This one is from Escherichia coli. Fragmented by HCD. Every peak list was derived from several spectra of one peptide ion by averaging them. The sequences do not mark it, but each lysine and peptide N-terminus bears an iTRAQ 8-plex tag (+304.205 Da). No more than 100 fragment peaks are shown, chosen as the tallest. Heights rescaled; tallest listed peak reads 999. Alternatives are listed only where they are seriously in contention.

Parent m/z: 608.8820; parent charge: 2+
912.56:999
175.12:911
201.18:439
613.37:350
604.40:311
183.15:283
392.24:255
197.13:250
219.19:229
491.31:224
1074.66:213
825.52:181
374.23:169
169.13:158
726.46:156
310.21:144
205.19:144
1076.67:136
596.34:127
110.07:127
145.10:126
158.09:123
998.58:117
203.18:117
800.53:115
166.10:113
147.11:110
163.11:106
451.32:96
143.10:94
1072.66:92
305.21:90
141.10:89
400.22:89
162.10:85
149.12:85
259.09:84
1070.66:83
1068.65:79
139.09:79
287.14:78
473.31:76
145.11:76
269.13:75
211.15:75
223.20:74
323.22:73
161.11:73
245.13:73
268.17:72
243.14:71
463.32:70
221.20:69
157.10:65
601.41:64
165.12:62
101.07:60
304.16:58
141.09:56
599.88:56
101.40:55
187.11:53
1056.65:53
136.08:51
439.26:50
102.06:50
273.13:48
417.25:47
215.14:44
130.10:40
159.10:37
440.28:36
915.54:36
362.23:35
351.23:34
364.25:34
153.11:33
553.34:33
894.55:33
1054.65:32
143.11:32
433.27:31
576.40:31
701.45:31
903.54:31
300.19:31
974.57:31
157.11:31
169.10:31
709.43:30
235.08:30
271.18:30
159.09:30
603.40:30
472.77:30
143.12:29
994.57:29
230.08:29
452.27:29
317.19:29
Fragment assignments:
175.12	y1
304.16	y2
417.25	y3
613.37	y5
726.46	y6
825.52	y7
392.24	b1
491.31	b2
604.40	b3
701.45	b4
800.53	b5
157.11	y1-H2O
158.09	y1-NH3
287.14	y2-NH3
400.22	y3-NH3
596.34	y5-NH3
709.43	y6-NH3
473.31	b2-H2O
364.25	a1
463.32	a2
576.40	a3
599.88	prec-H2O++
310.21	int VLP
439.26	int PVIE
102.06	imm(E)
305.21	intact tag
159.09	y1-NH3 iso1
Suggested sequence: SVLPVIER, very strong, 99%
PTMs: only the fixed ones | Theoretical neutral mass: 1215.7494 Da | Protein match: UDP-glucose 4-epimerase (galE, P09147) | Taxon: Escherichia coli | Order taken from the database: none